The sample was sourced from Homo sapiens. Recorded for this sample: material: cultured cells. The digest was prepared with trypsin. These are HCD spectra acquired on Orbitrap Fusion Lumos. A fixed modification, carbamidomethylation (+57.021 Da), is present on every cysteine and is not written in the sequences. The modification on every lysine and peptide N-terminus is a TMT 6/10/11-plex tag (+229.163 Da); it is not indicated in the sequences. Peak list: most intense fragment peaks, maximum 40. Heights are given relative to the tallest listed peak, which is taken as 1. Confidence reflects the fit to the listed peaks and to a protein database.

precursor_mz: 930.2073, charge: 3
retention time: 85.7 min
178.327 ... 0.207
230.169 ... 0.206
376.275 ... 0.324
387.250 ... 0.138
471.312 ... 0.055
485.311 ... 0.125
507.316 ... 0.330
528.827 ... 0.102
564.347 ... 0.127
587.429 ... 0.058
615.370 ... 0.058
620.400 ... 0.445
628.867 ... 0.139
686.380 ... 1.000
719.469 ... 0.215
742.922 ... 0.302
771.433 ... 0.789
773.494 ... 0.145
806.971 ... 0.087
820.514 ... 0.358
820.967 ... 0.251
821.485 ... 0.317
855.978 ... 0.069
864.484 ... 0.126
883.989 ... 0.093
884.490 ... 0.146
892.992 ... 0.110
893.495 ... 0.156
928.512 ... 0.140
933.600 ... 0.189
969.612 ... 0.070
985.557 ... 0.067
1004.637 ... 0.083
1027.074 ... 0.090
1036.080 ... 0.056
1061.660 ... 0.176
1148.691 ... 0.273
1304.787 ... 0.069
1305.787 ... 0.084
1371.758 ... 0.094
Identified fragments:
- 376.28: y1
- 507.32: y2
- 620.40: y3
- 719.47: y4
- 820.51: y5
- 933.60: y6
- 1004.64: y7
- 1061.66: y8
- 1148.69: y9
- 1304.79: y11
- 587.43: b1
- 773.49: b3
- 387.25: b3²⁺
- 969.61: b5
- 485.31: b5²⁺
- 528.83: b6²⁺
- 564.35: b7²⁺
- 628.87: b8²⁺
- 1371.76: b9
- 686.38: b9²⁺
- 742.92: b10²⁺
- 771.43: b11²⁺
- 820.97: b12²⁺
- 864.48: b13²⁺
- 892.99: b14²⁺
- 928.51: b15²⁺
- 855.98: b13-NH3²⁺
- 883.99: b14-H2O²⁺
- 1027.07: b17-NH3²⁺
- 230.17: cleaved tag
- 884.49: b14-H2O²⁺+i
- 893.50: b14²⁺+i
- 1305.79: y11+i
Best candidate: KGEPVSAEDLGVSGALTVLMK
Probability: 0.99
Chemical formula: C115[13C]12H217N26[15N]3O37S
Error: -0.9 ppm
Bond coverage: 18 of 20
From protein: C-1-tetrahydrofolate synthase, cytoplasmic (MTHFD1, P11586)
Precursor neutral mass: 2787.600 Da